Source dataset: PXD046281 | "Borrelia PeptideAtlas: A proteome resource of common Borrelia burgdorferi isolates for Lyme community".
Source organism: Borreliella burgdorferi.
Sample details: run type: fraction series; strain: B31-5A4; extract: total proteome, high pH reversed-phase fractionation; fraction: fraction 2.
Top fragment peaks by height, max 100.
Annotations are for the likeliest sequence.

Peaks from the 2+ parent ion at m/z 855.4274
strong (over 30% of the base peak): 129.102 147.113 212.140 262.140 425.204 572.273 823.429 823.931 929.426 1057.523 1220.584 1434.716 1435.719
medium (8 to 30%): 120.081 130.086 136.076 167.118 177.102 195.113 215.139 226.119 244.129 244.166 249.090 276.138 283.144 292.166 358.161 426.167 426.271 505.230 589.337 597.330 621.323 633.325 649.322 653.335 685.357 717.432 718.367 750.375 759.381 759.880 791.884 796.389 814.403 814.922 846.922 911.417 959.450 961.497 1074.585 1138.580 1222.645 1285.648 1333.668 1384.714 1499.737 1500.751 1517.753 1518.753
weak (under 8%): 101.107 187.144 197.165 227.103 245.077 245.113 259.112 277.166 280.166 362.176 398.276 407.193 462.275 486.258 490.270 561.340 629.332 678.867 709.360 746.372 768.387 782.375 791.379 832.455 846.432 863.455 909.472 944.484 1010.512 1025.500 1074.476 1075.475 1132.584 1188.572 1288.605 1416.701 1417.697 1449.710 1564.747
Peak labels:
101.107 a1
120.081 immonium F
129.102 y1-18
130.086 y1-17
136.076 immonium Y
147.113 y1
187.144 internal TL-28
212.140 b2-64
215.139 internal TL
244.129 y2-18
245.077 internal DE
245.113 y2-17
249.090 internal M(+15.99)T
259.112 b2-17
262.140 y2
276.138 b2
292.166 internal YK
358.161 internal DEL
362.176 internal M(+15.99)TL
407.193 y3-18
425.204 y3
426.167 internal FYD
426.271 b4-64
462.275 a4
486.258 internal KDEL
490.270 b4
505.230 internal DELF
572.273 y4
589.337 b5-64
653.335 b5
685.357 y5
717.432 b6-64
759.381 y12-64^2+
759.880 y12-64^2+ M+1
782.375 b12^2+
791.379 y12^2+
791.884 y12^2+ M+1
796.389 y6-18
814.403 y6
823.429 precursor-64^2+
823.931 precursor-64^2+ M+1
832.455 b7-64
846.922 precursor-17^2+
911.417 y7-18
929.426 y7
961.497 b8-64
1025.500 b8
1057.523 y8
1074.585 b9-64
1138.580 b9
1220.584 y9
1285.648 b10
1333.668 y10
1384.714 b11-64
1416.701 y11-18
1417.697 y11-17
1434.716 y11
1435.719 y11 M+1
1499.737 b12-64
1500.751 b12-64 M+1
1517.753 y12-64
1518.753 y12-64 M+1
Peptide call: KM(+15.99)TLYKDELFYDK [near certain, 99%]
PTMs: oxidation on M2; Molecular formula: C79H120N16O24S; Calculated mass: 1708.8382 Da; Explained intensity: 80%; Cleavages seen: 12 of 12; Observed mass: 1708.840 Da